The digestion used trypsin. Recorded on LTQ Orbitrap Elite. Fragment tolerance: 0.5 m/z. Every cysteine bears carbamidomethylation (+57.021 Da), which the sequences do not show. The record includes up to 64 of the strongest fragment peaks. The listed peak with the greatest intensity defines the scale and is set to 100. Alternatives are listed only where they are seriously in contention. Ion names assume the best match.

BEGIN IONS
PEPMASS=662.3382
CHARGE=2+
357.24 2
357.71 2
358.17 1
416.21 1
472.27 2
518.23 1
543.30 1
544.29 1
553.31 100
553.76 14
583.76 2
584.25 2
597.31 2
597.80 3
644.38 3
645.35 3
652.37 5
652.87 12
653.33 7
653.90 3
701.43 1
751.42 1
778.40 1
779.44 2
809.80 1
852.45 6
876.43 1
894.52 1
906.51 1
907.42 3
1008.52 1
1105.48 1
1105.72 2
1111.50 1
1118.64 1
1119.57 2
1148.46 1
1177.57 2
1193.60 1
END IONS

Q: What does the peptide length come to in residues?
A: Residues: 12.

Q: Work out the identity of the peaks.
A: 472.27 (b5), 553.31 (y10²⁺), 652.87 (precursor-H2O²⁺), 701.43 (b7), 852.45 (y7), 1177.57 (b11)

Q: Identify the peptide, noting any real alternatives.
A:
#1 AFPGVTQNYAQK (confidence 99%)

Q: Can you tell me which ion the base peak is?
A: m/z 553.31 is identified as y10²⁺, representing the last 10 residues (PGVTQNYAQK), charge 2+.